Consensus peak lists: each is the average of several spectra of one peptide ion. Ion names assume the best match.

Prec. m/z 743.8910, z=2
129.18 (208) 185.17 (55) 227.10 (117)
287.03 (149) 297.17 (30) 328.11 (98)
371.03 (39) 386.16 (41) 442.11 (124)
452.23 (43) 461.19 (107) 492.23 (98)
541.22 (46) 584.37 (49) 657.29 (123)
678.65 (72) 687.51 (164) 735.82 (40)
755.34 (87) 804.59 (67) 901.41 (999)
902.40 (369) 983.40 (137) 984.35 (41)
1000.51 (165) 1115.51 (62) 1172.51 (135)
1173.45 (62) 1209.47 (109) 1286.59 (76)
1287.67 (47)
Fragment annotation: y4 (461.19), y8 (901.41), y9 +V (1000.51), y10 +D (1115.51), y11 +G (1172.51), y12 +N (1286.59), y13²⁺ +S (687.51), y6-H2O (657.29), y8-H2O²⁺ (442.11), y9-NH3 (983.40), b3-H2O (297.17), a3 (287.03), y1-H2O or y2-H2O²⁺ (129.18), y9-H2O²⁺ or y9-NH3²⁺ (492.23), precursor-NH3²⁺ (735.82), y8+i (902.40), y9-NH3+i (984.35), y11+i (1173.45), y12+i (1287.67)
Putative peptide: ISNGDVPETIEGKK - firm
Modified residues: none
Calculated mass: 1485.7675 Da
Backbone bonds with an ion: 7 of 13

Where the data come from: Organism: Zea mays. The method of fragmentation was HCD. The fragment scans are low resolution (about ±0.5 m/z).